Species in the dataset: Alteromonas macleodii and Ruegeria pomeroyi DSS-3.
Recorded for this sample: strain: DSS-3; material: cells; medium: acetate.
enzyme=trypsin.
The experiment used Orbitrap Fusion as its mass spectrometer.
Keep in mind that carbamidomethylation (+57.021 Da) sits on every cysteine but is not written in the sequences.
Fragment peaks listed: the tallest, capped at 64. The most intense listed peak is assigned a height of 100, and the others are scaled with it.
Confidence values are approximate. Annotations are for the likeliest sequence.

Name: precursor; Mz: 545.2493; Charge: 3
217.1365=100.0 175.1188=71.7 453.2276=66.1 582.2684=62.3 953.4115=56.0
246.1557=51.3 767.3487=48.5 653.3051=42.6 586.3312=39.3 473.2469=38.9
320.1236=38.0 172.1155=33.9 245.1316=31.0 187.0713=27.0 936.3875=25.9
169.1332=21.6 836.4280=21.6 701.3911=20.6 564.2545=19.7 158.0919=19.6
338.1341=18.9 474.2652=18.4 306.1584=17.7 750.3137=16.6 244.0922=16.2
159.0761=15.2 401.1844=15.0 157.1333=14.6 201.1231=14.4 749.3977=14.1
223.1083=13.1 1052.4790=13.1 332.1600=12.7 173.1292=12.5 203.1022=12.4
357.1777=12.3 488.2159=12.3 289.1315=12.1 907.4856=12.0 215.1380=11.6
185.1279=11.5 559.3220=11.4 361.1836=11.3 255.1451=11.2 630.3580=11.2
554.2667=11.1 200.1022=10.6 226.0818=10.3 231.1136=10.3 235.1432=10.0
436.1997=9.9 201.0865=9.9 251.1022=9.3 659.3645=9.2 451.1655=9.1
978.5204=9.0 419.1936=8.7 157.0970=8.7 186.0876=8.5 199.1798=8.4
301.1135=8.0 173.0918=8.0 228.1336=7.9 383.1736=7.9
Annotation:
175.1188,y1 +R
306.1584,y2 +M
453.2276,y3 +F
653.3051,y5 +AE
767.3487,y6 +N
953.4115,y8 +GE
245.1316,b2 +MI
332.1600,b3 +S
419.1936,b4 +S
1052.4790,b10
158.0919,y1-NH3
289.1315,y2-NH3
436.1997,y3-NH3
564.2545,y4-H2O
936.3875,y8-NH3
401.1844,b4-H2O
217.1365,a2
157.0970,internal VG
159.0761,internal GE-CO
173.0918,internal AE-CO
173.1292,internal IS-CO
186.0876,internal NA
187.0713,internal GE
201.0865,internal AE
201.1231,internal IS
223.1083,internal SY-CO
226.0818,internal EN-H2O
244.0922,internal EN
251.1022,internal SY
301.1135,internal GEN
320.1236,internal SSY-H2O
338.1341,internal SSY
Suggested sequence: MISSYVGENAEFMR
Posterior probability: 99%
Modifications: none
Share of listed intensity explained: 58%
Backbone bonds with an ion: 10 of 13
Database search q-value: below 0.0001
Protein: 3-oxoadipate CoA-succinyl transferase, alpha subunit (dxnG, Q5LNX1)
Location: 74-87
Residues the ladder does not order: M1-I2, Y5-V6, G7-E8